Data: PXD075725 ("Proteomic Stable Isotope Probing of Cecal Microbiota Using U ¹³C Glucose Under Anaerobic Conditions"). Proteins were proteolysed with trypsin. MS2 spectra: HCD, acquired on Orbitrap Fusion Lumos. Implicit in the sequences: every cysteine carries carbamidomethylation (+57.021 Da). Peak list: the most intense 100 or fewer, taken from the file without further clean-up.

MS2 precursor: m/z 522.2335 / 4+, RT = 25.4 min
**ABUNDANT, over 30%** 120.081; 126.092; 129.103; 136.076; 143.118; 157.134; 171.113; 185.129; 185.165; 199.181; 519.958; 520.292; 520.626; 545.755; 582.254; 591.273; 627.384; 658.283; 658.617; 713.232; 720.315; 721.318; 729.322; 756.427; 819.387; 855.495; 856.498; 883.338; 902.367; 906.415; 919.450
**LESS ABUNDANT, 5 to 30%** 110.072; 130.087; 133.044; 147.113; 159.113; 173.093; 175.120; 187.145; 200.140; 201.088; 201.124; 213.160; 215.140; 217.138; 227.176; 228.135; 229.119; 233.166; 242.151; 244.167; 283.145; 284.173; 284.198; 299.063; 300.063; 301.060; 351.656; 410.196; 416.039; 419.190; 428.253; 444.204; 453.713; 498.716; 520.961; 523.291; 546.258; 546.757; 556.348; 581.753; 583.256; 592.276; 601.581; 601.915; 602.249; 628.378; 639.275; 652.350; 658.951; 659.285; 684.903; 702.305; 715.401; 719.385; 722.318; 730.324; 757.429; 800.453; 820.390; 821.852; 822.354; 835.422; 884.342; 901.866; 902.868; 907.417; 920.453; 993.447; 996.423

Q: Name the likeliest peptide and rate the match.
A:
#1 IGICGEHGGDPSSVEFCHK | 99%

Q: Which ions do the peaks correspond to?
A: 720.315 y(5) | 143.118 a(2) | 120.081 F immonium | 591.273 y(4) | 658.283 y(18) 3+ | 658.617 y(18) 3+ M+1 | 721.318 y(5) M+1 | 545.755 y(9) 2+ | 129.103 y(1)-H2O | 906.415 y(7) | 819.387 y(6) | 171.113 b(2) | 546.258 y(9) 2+ M+1 | 601.915 y(16) 3+ M+1 | 658.951 y(18) 3+ M+2 | 147.113 y(1) | 601.581 y(16) 3+ | 498.716 b(10) 2+ | 284.173 y(2) | 602.249 y(16) 3+ M+2 | 110.072 H immonium | 907.417 y(7) M+1 | 351.656 y(5)-H2O 2+ | 444.204 y(3) | 702.305 y(5)-H2O | 820.390 y(6) M+1 | 410.196 y(6) 2+ | 133.044 C(cam) immonium | 996.423 b(10) | 592.276 y(4) M+1 | 453.713 y(7) 2+ | 659.285 y(18) 3+ M+3 | 284.198 b(3) | 546.757 y(9) 2+ M+2 | 722.318 y(5) M+2 | 639.275 y(17) 3+ | 130.087 y(1)-NH3 | 993.447 y(8) | 581.753 b(12)-H2O 2+

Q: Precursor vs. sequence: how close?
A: The error is +0.2 ppm relative to the theoretical m/z of 522.2334.

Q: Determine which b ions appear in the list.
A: b2, b3 and b10.

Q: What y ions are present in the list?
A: y1, y2, y3, y4, y5, y6, y7, y8, y9, y16, y17 and y18.

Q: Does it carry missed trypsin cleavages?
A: None present.